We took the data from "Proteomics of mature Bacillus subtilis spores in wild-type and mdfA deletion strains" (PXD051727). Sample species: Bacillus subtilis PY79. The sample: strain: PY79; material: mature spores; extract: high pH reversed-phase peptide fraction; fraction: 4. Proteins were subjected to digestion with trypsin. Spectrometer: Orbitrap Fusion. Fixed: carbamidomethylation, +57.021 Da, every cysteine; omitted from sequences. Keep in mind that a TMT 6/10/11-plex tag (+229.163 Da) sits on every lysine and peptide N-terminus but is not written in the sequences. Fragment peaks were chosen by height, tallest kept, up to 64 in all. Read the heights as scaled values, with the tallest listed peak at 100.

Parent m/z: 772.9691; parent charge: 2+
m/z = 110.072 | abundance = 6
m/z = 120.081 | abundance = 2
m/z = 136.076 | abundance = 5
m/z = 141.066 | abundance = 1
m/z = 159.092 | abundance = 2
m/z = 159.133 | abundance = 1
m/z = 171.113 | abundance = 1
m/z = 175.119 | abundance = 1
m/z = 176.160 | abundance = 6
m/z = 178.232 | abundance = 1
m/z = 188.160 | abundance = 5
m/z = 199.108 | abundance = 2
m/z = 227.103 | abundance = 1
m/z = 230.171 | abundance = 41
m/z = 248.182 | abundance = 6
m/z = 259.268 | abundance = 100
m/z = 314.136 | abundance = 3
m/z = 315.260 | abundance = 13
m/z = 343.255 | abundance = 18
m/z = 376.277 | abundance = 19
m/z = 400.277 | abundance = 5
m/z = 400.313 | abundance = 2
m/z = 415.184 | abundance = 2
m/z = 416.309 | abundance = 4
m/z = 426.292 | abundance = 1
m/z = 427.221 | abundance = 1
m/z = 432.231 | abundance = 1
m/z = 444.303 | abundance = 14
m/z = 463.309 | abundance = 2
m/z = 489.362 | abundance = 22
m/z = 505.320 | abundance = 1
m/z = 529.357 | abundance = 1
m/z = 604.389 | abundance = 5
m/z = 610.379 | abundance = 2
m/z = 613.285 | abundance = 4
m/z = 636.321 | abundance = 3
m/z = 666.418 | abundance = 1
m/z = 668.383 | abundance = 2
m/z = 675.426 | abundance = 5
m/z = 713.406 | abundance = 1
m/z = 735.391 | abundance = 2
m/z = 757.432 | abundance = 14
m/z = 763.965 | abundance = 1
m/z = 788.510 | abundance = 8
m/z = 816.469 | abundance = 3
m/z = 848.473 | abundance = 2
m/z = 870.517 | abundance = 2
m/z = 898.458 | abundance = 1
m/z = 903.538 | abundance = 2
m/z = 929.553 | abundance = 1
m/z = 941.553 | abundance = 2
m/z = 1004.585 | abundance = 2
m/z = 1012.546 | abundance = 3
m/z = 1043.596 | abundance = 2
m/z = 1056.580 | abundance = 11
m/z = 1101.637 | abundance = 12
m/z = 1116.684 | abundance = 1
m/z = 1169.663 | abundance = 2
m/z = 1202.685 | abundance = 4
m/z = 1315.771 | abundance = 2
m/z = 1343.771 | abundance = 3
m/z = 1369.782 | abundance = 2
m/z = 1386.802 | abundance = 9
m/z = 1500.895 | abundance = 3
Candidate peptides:
1) LTPTDLADIK, probability 0.99
Mods: only the fixed ones; Formula: C64[13C]8H123N13[15N]2O21; Calculated monoisotopic mass: 1543.9227 Da; Share of listed intensity explained: 52%; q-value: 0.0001; Protein's organism: Bacillus subtilis; Neutral mass: 1543.924 Da
Peak annotations:
- 376.277: y1
- 489.362: y2
- 604.389: y3
- 675.426: y4
- 788.510: y5
- 903.538: y6
- 1004.585: y7
- 1101.637: y8
- 1202.685: y9
- 343.255: b1
- 444.303: b2
- 757.432: b5
- 870.517: b6
- 941.553: b7
- 1056.580: b8
- 1169.663: b9
- 426.292: b2-H2O
- 315.260: a1
- 416.309: a2
- 763.965: p-H2O^2
- 314.136: PTD internal
- 415.184: TPTD internal
- 427.221: PTDL internal
- 613.285: PTDLAD internal
- 230.171: tag ion